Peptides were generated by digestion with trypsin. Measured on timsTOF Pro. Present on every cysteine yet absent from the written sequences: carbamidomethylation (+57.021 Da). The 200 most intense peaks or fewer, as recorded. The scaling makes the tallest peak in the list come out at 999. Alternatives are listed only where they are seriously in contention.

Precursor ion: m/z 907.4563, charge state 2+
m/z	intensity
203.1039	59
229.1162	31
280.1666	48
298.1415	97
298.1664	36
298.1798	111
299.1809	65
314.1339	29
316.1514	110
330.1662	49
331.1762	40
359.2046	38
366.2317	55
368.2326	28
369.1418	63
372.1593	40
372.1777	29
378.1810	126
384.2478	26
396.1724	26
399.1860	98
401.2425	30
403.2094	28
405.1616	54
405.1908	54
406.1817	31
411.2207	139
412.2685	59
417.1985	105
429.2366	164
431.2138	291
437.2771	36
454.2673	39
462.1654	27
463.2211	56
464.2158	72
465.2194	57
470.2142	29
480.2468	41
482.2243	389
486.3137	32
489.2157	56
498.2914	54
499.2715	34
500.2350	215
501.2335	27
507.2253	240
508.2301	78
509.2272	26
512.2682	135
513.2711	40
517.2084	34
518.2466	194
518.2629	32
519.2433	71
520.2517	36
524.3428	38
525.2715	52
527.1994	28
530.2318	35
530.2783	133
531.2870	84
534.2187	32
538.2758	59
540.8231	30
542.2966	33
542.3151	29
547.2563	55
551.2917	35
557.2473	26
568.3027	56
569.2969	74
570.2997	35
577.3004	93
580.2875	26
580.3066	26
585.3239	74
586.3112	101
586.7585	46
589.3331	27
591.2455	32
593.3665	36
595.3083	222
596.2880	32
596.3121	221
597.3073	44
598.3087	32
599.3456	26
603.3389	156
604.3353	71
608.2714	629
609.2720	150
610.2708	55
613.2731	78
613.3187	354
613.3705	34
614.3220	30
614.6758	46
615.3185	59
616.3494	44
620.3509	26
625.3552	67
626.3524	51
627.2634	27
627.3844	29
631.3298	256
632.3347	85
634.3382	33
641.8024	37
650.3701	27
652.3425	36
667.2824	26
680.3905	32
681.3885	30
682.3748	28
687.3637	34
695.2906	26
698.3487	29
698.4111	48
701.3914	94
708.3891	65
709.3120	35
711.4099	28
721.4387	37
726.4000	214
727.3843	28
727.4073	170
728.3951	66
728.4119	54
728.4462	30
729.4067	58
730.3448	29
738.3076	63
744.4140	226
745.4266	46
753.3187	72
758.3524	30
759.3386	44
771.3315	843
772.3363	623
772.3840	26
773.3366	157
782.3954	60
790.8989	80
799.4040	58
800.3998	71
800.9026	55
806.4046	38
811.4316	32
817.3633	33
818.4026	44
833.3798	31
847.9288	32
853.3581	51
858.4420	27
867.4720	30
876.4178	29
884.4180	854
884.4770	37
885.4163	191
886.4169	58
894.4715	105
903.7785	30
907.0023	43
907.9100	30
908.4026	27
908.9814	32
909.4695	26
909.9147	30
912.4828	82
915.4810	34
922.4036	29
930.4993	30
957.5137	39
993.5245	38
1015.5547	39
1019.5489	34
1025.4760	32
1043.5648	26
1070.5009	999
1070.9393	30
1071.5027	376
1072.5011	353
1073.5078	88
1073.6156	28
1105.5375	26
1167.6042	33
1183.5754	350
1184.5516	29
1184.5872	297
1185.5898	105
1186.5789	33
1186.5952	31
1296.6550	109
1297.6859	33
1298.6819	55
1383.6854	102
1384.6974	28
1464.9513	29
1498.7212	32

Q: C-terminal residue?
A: K, that is, lysine.

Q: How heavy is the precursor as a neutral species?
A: 1812.898 Da; that is (m/z − 1.00728) times 2.

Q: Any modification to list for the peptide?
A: None to report.

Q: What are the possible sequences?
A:
1) TTIDSLLWLYTECAK (0.99)

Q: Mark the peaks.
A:
1070.5009  y8
884.4180  y7
771.3315  y6
608.2714  y5
772.3363  y6 13C
1071.5027  y8 13C
613.3187  b6-18
1072.5011  y8 13C2
1183.5754  y9
1184.5872  y9 13C
431.2138  b4
631.3298  b6
507.2253  y4
744.4140  b7
500.2350  b5-18
726.4000  b7-18
518.2466  b5
885.4163  y7 13C
727.4073  b7-18 13C
429.2366  internal IDSL
773.3366  y6 13C2
603.3389  a6
609.2720  y5 13C
378.1810  y3
298.1798  b3-18
316.1514  internal IDS
1296.6550  y10
417.1985  internal TIDS
1185.5898  y9 13C2
1383.6854  y11
298.1415  internal IDS-18
1073.5078  y8 13C3
632.3347  b6 13C
912.4828  b8-18
508.2301  y4 13C
753.3187  y6-18
203.1039  b2
886.4169  y7 13C2
489.2157  y4-18
610.2708  y5 13C2
728.4119  b7-18 13C2
330.1662  internal TID
806.4046  y13^2
591.2455  y5-17
847.9288  y14-18^2
1498.7212  y12
1186.5952  y9 13C3
229.1162  internal ID
614.3220  b6-18 13C
930.4993  b8
1384.6974  y11 13C
462.1654  internal TECA
501.2335  b5-18 13C
1043.5648  b9

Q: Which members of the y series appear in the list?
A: y3, y4, y5, y6, y7, y8, y9, y10, y11, y12 and y13.

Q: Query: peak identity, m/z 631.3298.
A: The signal at m/z 631.3298 corresponds to b6, namely the first 6 residues (TTIDSL), charge 1+.

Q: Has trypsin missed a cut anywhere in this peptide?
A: Count: 0.